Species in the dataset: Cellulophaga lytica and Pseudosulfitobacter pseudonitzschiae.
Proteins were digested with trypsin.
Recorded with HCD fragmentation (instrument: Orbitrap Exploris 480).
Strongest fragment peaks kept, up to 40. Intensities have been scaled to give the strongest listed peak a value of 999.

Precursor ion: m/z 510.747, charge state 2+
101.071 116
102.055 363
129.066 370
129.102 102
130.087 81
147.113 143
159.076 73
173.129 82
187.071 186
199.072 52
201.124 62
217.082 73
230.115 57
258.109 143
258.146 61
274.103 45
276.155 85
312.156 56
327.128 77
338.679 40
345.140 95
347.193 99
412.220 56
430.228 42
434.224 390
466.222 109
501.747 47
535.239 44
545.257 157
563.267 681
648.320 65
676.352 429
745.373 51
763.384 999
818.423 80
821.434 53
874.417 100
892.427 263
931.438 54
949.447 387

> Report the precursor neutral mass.
Take the m/z, subtract 1.00728, multiply what remains by 2, and you get 1019.479 Da.

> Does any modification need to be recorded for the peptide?
No modification to report.

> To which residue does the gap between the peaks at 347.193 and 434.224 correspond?
A gap of 87.031 fits serine (S), residue mass 87.032.

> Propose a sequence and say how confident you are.
AGESIESAEK
Estimated confidence: very high

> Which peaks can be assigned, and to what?
763.384 y7
563.267 y5
676.352 y6
434.224 y4
949.447 y9
129.066 b2
102.055 E immonium
892.427 y8
187.071 GE internal
545.257 y5-H2O
258.109 b3
147.113 y1
101.071 a2
466.222 y9-H2O^2
129.102 y1-H2O
874.417 y8-H2O
347.193 y3
345.140 b4
276.155 y2
173.129 SI-CO internal
130.087 y1-NH3
327.128 b4-H2O
159.076 SA internal
217.082 ES internal
201.124 SI internal
258.146 y2-H2O
230.115 a3
931.438 y9-H2O
199.072 ES-H2O internal
745.373 y7-H2O
274.103 GES internal
338.679 y6^2

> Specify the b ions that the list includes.
b2, b3 and b4.

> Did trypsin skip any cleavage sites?
None present.

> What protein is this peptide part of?
MotA/TolQ/ExbB proton channel (Celly_1826, F0RC15, Cellulophaga lytica), residues 124 to 133.

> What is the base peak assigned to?
The ion y7 accounts for m/z 763.384: the last 7 residues (SIESAEK), charge 1+.